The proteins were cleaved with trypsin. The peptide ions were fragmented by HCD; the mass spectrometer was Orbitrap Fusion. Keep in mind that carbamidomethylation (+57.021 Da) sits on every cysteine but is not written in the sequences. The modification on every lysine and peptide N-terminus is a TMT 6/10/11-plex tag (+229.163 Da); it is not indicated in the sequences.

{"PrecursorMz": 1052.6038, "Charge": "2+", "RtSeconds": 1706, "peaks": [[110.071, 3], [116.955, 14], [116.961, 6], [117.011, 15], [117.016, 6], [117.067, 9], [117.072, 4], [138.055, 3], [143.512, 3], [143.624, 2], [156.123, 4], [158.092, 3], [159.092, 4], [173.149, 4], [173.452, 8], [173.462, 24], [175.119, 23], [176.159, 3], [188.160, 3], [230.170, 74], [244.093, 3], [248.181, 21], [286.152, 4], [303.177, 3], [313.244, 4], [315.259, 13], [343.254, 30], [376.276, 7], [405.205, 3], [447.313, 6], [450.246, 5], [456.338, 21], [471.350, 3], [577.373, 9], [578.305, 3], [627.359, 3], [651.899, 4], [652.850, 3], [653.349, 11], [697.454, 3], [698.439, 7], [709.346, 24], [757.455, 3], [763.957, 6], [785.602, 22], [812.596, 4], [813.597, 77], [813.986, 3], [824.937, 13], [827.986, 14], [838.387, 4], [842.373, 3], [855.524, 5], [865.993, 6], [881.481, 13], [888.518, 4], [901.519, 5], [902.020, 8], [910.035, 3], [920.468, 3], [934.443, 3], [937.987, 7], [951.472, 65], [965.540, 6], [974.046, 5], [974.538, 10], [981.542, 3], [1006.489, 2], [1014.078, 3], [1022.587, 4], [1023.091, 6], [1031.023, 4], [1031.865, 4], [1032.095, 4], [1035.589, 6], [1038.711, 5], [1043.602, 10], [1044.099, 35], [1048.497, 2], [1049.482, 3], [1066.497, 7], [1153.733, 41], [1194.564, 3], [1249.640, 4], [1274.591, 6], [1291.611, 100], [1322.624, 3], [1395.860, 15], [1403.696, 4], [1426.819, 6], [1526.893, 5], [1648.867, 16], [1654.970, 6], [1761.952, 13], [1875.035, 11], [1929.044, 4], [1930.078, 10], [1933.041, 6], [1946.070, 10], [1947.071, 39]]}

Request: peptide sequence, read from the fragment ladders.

The precursor at m/z 1052.6038 with charge 2+ has a neutral mass of 2103.193 Da.

y series (read from the C-terminus; start 19.018, water plus a proton):
y1 175.119: +156.101 = R
y2 303.177: +128.058 = Q
y3 450.246: +147.069 = F
y4 578.305: +128.059 = Q
y5 709.346: +131.041 = M
y6 838.387: +129.041 = E
y7 951.472: +113.085 = L/I
y8 1066.497: +115.025 = D
y9 1194.564: +128.067 = Q
y10 1291.611: +97.047 = P
y11 1648.867: +357.256 = K(+229.16)
y12 1761.952: +113.085 = L/I
The last y ion falls 342.25 short of MH+, which corresponds to L/I with the terminal +229.16

b series, N-terminal residue first, counted from a proton (1.007):
b1 343.254: +342.247 = L/I with the terminal +229.16
b2 456.338: +113.084 = L/I
b3 813.597: +357.259 = K(+229.16)
b5 1038.711: +225.114 = a gap that could be P + Q
b6 1153.733: +115.022 = D
b8 1395.860: +242.127 = a gap that could be E + L/I
b9 1526.893: +131.033 = M
b10 1654.970: +128.077 = Q
b12 1930.078: +275.108 = a gap that could be F + Q, or M(+15.99) + Q
(MH+ - H2O) less the final b ion: 156.11 = R

Record: peptide LLKPQDLEMQFQR, matched; mass 2103.192 Da, calculated. Note that the steps do not separate L from I.

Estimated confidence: 99%
Peak assignments: 158.092 y1-NH3; 175.119 y1; 230.170 tag ion; 244.093 int QD; 286.152 y2-NH3; 303.177 y2; 315.259 a1; 343.254 b1; 450.246 y3; 456.338 b2; 471.350 int LK; 577.373 b6++; 578.305 y4; 698.439 b8++; 709.346 y5; 763.957 b9++; 785.602 a3; 813.597 b3; 824.937 y11++; 827.986 b10++; 838.387 y6; 881.481 y12++; 901.519 b11++; 902.020 b11++ isotope; 934.443 y7-NH3; 951.472 y7; 965.540 b12++; 1038.711 b5; 1043.602 p-H2O++; 1044.099 p-NH3++; 1048.497 y8-H2O; 1049.482 y8-NH3; 1066.497 y8; 1153.733 b6; 1194.564 y9; 1274.591 y10-NH3; 1291.611 y10; 1395.860 b8; 1526.893 b9; 1648.867 y11; 1654.970 b10; 1761.952 y12; 1930.078 b12